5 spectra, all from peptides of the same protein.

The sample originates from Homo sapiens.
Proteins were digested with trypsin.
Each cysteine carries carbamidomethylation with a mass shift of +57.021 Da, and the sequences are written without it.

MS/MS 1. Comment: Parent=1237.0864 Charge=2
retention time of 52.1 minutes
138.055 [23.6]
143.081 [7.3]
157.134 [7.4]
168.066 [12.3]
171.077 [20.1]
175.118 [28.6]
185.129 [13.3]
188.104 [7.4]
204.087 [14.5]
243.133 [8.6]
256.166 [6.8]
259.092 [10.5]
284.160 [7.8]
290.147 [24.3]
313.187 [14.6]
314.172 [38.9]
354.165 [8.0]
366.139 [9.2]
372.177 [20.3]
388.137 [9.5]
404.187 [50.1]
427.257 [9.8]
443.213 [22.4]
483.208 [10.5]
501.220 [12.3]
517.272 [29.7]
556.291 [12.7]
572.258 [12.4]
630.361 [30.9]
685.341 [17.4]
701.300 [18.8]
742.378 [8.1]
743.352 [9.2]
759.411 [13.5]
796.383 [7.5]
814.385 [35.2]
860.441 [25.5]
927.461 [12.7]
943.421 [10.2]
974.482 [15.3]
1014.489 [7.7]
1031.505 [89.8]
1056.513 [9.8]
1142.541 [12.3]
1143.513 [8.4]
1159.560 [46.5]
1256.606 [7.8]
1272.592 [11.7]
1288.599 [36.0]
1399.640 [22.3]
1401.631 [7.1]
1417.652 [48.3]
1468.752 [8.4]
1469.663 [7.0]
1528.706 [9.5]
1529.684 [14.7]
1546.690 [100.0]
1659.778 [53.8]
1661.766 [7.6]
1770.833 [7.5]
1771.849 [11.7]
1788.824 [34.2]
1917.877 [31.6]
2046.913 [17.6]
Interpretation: IAQ(deam)LEEELEEEQGNTELINDR
Certainty: 98%
Not ruled out: none in contention
Assignments: 1546.690 -> y13, 1031.505 -> y9, 1659.778 -> y14, 404.187 -> y3, 1417.652 -> y12, 1159.560 -> y10, 314.172 -> b3, 1288.599 -> y11, 814.385 -> b7, 1788.824 -> y15, 1917.877 -> y16, 630.361 -> y5, 517.272 -> y4, 175.118 -> y1, 860.441 -> y7, 290.147 -> y2, 443.213 -> int(AQ(deam)LE), 1399.640 -> y12-H2O, 372.177 -> int(Q(deam)LE), 2046.913 -> y17, 685.341 -> b6, 974.482 -> y8, 1529.684 -> y13-NH3, 759.411 -> y6, 185.129 -> b2, 556.291 -> b5, 927.461 -> b8, 501.220 -> int(Q(deam)LEE), 1142.541 -> y10-NH3, 1771.849 -> y15-H2O 13C, 259.092 -> int(EE), 1056.513 -> b9, 427.257 -> b4, 388.137 -> int(EEE), 1528.706 -> y13-H2O, 243.133 -> int(Q(deam)L), 742.378 -> y6-NH3, 354.165 -> int(Q(deam)LE-H2O), 1014.489 -> y9-NH3, 1770.833 -> y15-H2O, 796.383 -> b7-H2O, 157.134 -> a2

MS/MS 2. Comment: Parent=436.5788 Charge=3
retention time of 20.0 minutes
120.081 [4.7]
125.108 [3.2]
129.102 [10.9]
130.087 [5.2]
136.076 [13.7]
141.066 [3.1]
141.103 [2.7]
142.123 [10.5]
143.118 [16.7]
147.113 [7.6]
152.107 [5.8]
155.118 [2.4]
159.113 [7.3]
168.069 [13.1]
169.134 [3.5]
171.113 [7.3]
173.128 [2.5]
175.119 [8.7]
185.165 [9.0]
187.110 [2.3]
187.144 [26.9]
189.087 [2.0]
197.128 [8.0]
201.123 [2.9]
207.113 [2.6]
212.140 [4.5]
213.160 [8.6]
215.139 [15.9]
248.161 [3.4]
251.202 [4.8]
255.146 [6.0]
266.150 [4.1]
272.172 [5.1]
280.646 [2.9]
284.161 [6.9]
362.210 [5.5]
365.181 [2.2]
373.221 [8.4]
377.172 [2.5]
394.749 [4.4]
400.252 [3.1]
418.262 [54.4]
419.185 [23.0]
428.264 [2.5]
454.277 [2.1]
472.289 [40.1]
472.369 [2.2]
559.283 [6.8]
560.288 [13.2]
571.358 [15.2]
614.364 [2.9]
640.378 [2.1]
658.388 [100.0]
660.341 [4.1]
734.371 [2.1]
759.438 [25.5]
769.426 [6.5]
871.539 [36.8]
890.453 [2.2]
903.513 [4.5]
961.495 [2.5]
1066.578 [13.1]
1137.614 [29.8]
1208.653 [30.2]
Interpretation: VAAYDKLEK(ac)TK
Certainty: 90%
Not ruled out: none in contention
Assignments: 418.262 -> y3, 1208.653 -> y10, 1137.614 -> y9, 143.118 -> a2, 136.076 -> immonium Y, 1066.578 -> y8, 129.102 -> y1-H2O, 147.113 -> y1, 171.113 -> b2, 130.087 -> y1-NH3, 903.513 -> y7, 394.749 -> y6²⁺, 248.161 -> y2, 400.252 -> y3-H2O, 201.123 -> y3-NH3²⁺, 890.453 -> b8

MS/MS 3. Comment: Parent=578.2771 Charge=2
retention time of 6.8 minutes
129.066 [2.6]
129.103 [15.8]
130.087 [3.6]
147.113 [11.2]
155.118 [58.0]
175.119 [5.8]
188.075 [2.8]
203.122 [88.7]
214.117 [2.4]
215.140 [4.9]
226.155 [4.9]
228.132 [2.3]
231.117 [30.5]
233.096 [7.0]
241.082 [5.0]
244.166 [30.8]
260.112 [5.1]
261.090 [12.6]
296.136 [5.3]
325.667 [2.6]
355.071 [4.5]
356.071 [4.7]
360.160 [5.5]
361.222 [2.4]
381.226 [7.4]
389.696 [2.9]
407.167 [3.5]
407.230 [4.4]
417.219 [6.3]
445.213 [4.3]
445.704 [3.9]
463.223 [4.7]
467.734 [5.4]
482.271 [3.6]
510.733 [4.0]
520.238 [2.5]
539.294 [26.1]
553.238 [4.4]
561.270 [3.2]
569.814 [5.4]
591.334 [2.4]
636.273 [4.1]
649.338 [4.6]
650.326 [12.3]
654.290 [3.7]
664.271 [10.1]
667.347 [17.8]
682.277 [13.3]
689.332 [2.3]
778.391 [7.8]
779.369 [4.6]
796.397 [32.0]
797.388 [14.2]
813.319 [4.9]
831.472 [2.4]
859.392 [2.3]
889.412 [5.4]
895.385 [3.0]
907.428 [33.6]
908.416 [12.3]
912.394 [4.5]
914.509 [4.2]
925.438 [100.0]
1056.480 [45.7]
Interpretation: VMQ(deam)EQGTHPK
Certainty: 99%
Not ruled out: none in contention
Assignments: 925.438 -> y8, 203.122 -> a2, 1056.480 -> y9, 907.428 -> y8-H2O, 796.397 -> y7, 244.166 -> y2, 231.117 -> b2, 539.294 -> y5, 667.347 -> y6, 129.103 -> y1-H2O, 261.090 -> int(MQ(deam)), 650.326 -> y6-NH3, 908.416 -> y8-NH3, 147.113 -> y1, 778.391 -> y7-H2O, 381.226 -> y3, 233.096 -> int(MQ(deam)-CO), 360.160 -> b3, 296.136 -> int(GTH), 226.155 -> y2-H2O, 463.223 -> y8²⁺, 649.338 -> y6-H2O, 779.369 -> y7-NH3, 912.394 -> b8, 130.087 -> y1-NH3, 482.271 -> y4, 389.696 -> y7-H2O²⁺, 325.667 -> y6-NH3²⁺, 520.238 -> y9-NH3²⁺

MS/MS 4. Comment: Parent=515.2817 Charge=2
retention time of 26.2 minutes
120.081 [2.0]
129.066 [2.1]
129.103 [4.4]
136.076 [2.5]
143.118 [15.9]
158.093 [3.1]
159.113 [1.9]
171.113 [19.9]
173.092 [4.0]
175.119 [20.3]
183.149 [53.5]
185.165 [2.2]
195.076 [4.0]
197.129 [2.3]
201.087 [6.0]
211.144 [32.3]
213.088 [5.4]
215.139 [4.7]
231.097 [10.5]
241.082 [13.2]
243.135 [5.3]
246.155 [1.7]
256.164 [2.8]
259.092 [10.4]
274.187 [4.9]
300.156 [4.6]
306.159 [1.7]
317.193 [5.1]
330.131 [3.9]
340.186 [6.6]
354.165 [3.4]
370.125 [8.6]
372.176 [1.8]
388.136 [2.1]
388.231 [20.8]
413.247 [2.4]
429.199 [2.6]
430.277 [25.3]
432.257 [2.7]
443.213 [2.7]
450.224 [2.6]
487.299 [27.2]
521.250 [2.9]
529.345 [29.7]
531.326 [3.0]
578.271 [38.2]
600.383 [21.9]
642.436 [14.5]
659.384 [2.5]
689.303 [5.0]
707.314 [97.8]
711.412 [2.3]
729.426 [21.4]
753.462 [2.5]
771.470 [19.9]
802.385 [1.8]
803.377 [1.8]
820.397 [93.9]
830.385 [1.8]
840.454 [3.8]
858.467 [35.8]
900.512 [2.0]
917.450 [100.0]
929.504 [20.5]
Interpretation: EEELVK(fo)VR
Certainty: 90%
Not ruled out: none in contention
Assignments: 529.345 -> y4, 430.277 -> y3, 175.119 -> y1, 771.470 -> y6, 642.436 -> y5, 241.082 -> b2-H2O, 231.097 -> a2, 259.092 -> b2, 370.125 -> b3-H2O, 274.187 -> y2, 158.093 -> y1-NH3, 753.462 -> y6-H2O, 413.247 -> y3-NH3, 388.136 -> b3, 900.512 -> y7

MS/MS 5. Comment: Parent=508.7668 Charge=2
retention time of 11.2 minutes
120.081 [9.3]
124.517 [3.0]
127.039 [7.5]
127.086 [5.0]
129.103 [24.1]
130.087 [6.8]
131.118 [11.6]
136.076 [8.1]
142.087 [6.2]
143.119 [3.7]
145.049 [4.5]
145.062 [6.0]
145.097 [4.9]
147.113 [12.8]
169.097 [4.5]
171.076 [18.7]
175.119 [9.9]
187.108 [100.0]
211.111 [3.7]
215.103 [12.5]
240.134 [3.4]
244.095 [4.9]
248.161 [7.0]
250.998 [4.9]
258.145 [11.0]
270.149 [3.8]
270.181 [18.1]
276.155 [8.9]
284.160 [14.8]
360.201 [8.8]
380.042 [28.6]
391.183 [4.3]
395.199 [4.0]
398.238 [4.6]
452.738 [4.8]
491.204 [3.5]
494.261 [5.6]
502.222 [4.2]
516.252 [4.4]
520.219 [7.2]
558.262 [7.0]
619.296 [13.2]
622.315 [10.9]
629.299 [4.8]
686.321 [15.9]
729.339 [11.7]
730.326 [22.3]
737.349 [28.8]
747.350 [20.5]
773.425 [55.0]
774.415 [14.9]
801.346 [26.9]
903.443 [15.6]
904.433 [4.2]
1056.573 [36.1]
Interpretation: LK(fo)QVEDEK
Certainty: 90%
Not ruled out: none in contention
Assignments: 129.103 -> y1-H2O, 730.326 -> y6-NH3, 747.350 -> y6, 270.181 -> b2, 903.443 -> y7, 619.296 -> y5, 147.113 -> y1, 729.339 -> y6-H2O, 258.145 -> y2-H2O, 276.155 -> y2, 520.219 -> y4, 130.087 -> y1-NH3, 398.238 -> b3, 391.183 -> y3, 502.222 -> y4-H2O

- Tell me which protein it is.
  Myosin-9 (MYH9, P35579).